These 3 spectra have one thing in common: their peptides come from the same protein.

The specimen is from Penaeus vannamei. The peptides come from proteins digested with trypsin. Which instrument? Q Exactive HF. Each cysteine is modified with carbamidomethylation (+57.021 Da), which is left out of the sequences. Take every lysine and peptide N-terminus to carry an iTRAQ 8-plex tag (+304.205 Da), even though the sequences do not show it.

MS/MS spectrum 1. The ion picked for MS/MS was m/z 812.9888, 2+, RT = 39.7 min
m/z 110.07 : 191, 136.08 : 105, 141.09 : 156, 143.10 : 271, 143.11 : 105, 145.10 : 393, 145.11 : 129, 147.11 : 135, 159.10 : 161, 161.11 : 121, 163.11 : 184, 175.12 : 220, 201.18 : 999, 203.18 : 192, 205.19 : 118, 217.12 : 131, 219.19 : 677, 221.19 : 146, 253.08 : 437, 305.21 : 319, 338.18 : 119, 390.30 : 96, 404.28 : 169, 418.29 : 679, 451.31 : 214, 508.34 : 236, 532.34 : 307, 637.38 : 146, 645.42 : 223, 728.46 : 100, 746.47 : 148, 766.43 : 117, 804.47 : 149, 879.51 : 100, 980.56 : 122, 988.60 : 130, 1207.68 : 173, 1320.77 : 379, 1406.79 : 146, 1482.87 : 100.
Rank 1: LNLTLEEGK
Confidence in the match: 99%
Competing matches: -
Fragment annotation: y1 +K = 451.31, y2 +G = 508.34, y3 +E = 637.38, y4 +E = 766.43, y5 +L = 879.51, y6 +T = 980.56, y8 +NL = 1207.68, b1 +L = 418.29, b2 +N = 532.34, b3 +L = 645.42, b4 +T = 746.47, b6 +LE = 988.60, b4-H2O = 728.46, a1 = 390.30, parent-NH3++ = 804.47

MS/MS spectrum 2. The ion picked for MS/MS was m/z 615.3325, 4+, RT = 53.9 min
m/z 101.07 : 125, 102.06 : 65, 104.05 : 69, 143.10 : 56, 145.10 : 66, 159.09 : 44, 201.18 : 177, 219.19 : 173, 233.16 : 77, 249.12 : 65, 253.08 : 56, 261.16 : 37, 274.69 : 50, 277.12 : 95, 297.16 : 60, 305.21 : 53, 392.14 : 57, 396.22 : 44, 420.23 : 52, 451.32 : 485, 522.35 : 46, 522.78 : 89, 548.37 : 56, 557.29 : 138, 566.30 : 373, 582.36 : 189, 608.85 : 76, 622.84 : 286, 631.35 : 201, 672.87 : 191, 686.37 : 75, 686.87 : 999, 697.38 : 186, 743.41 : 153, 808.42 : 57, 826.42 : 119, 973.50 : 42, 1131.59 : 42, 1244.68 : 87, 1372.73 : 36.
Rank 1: DRPIEESLQLFEDMK
Confidence in the match: 99%
Competing matches: -
Fragment annotation: y1 +K = 451.32, y2 +M = 582.36, y3 +D = 697.38, y4 +E = 826.42, y5 +F = 973.50, b1 +D = 420.23, b6++ = 522.78, b7 +S = 1131.59, b7++ = 566.30, b8 +L = 1244.68, b8++ = 622.84, b9 +Q = 1372.73, b9++ = 686.87, b10++ +L = 743.41, y4-H2O = 808.42, b7-H2O++ = 557.29, internal LF-CO = 233.16, internal FE-CO = 249.12, internal LF = 261.16, internal FE = 277.12, internal FED = 392.14, imm(Q) = 101.07, imm(E) = 102.06, imm(M) = 104.05, whole tag = 305.21

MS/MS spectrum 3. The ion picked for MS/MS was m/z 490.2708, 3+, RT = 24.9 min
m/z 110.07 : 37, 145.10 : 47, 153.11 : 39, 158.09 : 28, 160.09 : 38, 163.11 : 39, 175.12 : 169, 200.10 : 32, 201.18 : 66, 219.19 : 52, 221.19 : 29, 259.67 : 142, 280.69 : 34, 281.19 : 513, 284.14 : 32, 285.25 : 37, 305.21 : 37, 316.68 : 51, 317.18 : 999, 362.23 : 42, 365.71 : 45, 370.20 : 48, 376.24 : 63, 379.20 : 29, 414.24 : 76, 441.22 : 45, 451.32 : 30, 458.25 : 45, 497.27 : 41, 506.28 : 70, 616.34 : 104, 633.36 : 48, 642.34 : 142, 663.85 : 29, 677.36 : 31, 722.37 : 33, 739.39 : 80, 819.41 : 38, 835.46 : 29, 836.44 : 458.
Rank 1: GRDPPPSPWR
Confidence in the match: 99%
Competing matches: -
Fragment annotation: y1 +R = 175.12, y3 +PW = 458.25, y5 +PS = 642.34, y6 +P = 739.39, y6++ = 370.20, y7 +P = 836.44, b1 +G = 362.23, b2++ +R = 259.67, b3 +D = 633.36, b3++ = 317.18, b4++ +P = 365.71, b5++ +P = 414.24, b7++ +PS = 506.28, y1-NH3 = 158.09, y3-NH3 = 441.22, y6-NH3 = 722.37, y7-NH3 = 819.41, b3-NH3 = 616.34, b7-H2O++ = 497.27, internal PW = 284.14, internal PPPS = 379.20

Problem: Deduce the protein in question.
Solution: glutamine--tRNA ligase (C7M84_002132, A0A3R7MCN6).

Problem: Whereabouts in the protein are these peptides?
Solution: GRDPPPSPWR (358-367), DRPIEESLQLFEDMK (368-382), LNLTLEEGK (395-403).

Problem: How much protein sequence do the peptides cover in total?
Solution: Of the 886 residues in the protein, the peptides cover 34, or 4%.